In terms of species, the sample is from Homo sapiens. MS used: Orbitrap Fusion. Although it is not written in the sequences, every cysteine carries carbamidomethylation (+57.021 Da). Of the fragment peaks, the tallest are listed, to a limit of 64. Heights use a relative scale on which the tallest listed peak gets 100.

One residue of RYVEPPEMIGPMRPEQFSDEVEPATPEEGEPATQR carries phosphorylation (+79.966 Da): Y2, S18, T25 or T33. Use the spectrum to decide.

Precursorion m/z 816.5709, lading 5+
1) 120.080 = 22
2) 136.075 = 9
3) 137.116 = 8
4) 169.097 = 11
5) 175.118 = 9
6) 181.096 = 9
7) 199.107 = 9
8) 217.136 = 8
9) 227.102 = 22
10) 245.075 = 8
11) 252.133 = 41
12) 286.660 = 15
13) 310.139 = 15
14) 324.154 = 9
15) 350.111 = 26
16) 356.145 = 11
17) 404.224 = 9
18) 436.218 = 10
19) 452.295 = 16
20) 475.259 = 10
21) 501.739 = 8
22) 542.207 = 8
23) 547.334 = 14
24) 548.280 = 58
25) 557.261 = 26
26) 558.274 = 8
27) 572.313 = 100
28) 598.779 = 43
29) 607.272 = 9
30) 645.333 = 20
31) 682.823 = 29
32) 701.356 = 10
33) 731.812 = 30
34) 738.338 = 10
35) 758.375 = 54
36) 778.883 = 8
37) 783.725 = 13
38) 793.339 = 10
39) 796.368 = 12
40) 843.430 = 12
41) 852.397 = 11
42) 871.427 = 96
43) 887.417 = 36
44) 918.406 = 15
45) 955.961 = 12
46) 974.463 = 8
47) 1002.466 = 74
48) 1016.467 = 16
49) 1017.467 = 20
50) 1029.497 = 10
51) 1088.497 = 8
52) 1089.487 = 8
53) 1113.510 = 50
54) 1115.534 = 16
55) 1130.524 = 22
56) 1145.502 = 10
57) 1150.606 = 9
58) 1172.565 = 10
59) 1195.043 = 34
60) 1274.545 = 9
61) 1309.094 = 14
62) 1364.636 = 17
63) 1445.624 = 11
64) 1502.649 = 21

With the modification at T25, the peptide reads RYVEPPEMIGPMRPEQFSDEVEPAT(ph)PEEGEPATQR. The evidence from y13^2 at 731.812, b19^2 at 1130.524 and b20^2 at 1195.043 fits T25 and not S18. Compatible with y5 at 572.313, y7 at 758.375 and y10 at 1113.510: T25. Not compatible: T33. With the modification on T25 there is a fit to b4 at 548.280, b7 at 871.427 and b8 at 1002.466; with it on Y2 there is not.

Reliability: 99%
Fragment annotation: 175.118 is y1 +R, 404.224 is y3 +TQ, 475.259 is y4 +A, 572.313 is y5 +P, 286.660 is y5^2, 701.356 is y6 +E, 758.375 is y7 +G, 887.417 is y8 +E, 1016.467 is y9 +E, 1113.510 is y10 +P, 557.261 is y10^2, 731.812 is y13^2 +PAT(ph), 1145.502 is y30^3, 548.280 is b4, 645.333 is b5 +P, 871.427 is b7 +PE, 436.218 is b7^2, 1002.466 is b8 +M, 501.739 is b8^2, 558.274 is b9^2 +I, 1172.565 is b10 +G, 778.883 is b13^2 +PMR, 955.961 is b16^2 +PEQ, 1029.497 is b17^2 +F, 1130.524 is b19^2 +SD, 1195.043 is b20^2 +E, 1309.094 is b22^2 +VE, 598.779 is y11-H3PO4^2, 1364.636 is y13-H3PO4, 682.823 is y13-H3PO4^2, 843.430 is a7, 974.463 is a8, 169.097 is internal PA, 199.107 is internal EP-CO, 227.102 is internal EP, 245.075 is internal DE, 324.154 is internal EPP, 350.111 is internal PAT(ph), 356.145 is internal PEE, 542.207 is internal PEEGE, 120.080 is immonium F, 136.075 is immonium Y, 1017.467 is y9 iso1